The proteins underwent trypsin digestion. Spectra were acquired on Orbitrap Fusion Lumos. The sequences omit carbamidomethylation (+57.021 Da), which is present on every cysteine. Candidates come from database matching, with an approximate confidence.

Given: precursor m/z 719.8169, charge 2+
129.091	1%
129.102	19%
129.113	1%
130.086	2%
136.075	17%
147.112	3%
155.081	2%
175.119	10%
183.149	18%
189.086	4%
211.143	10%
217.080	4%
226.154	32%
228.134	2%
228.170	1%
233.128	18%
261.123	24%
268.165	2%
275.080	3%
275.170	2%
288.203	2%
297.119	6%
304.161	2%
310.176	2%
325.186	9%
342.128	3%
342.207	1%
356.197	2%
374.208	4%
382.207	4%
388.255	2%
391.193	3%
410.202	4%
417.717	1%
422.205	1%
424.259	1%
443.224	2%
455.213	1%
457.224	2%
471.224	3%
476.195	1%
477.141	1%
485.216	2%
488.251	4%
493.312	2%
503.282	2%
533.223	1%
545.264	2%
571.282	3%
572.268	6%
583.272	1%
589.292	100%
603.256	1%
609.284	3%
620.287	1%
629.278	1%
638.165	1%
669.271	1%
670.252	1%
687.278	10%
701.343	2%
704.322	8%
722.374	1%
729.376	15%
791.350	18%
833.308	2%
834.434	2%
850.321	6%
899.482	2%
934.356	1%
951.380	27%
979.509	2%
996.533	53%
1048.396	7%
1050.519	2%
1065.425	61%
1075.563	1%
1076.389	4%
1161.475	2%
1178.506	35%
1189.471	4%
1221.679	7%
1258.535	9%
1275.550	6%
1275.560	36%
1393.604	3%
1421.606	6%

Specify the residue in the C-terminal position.
Residue: arginine (R).

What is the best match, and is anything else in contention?
YPLNCSDPTSER
Certainty: secure, 99%

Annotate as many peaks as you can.
Imm-R 129.11, Imm-Y 136.08, y1 175.12, internal PL-28 183.15, internal TS 189.09, internal PL 211.14, internal LN 228.13, a2 233.13, b2 261.12, internal NC 275.08, y2 304.16, internal PLN 325.19, b3-18 356.20, b3 374.21, y3 391.19, b4-17 471.22, y8^2 476.20, internal NCSD 477.14, internal PLNC 485.22, b4 488.25, y5-18 571.28, y5-17 572.27, y5 589.29, y11-18^2 629.28, internal PLNCSD 687.28, y6 704.32, y7 791.35, b7-17 833.31, y8-17 934.36, y8 951.38, y9-17 1048.40, y9 1065.43, y10-17 1161.48, y10 1178.51, y11-17 1258.54, y11 1275.56
Apparently also in the isolation window: SEPKPGLPEDLQK, charge 2, m/z 719.38; its peaks: y1 147.11, b2 217.08, y2 275.17, y3 388.26, y4 503.28, y6 729.38, y8 899.48, y9 996.53, y11 1221.68